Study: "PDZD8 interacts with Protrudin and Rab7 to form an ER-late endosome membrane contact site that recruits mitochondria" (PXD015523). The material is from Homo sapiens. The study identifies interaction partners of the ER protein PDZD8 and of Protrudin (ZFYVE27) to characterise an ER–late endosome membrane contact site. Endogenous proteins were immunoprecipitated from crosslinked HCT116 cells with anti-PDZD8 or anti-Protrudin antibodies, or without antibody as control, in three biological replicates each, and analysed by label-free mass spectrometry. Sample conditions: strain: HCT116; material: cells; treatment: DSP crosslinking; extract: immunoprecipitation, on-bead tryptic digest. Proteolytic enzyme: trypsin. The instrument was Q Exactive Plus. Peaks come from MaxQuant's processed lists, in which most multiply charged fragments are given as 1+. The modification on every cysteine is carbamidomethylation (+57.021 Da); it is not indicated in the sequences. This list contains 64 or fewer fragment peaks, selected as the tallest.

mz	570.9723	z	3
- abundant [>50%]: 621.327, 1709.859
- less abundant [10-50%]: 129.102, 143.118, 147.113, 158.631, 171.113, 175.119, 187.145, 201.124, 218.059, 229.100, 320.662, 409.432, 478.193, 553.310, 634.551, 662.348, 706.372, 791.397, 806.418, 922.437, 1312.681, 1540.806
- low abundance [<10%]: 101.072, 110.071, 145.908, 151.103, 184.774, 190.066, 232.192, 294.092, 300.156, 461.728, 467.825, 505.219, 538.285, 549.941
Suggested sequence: VAEVAPEERENVAVAK (highly likely, 90%)
PTMs: none; Calculated mass: 1709.8948 Da; Backbone bonds with an ion: 6 of 15; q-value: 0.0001; From protein: Splicing regulator SDE2 (SDE2, Q6IQ49); Observed mass: 1709.895 Da
Labelled peaks:
y11^2+	621.327
y12	1312.681
y14	1540.806
y15^2+	806.418
y1	147.113
b2	171.113
y1-H2O	129.102
a2	143.118
y13^2+	706.372
y2-NH3	201.124
b3	300.156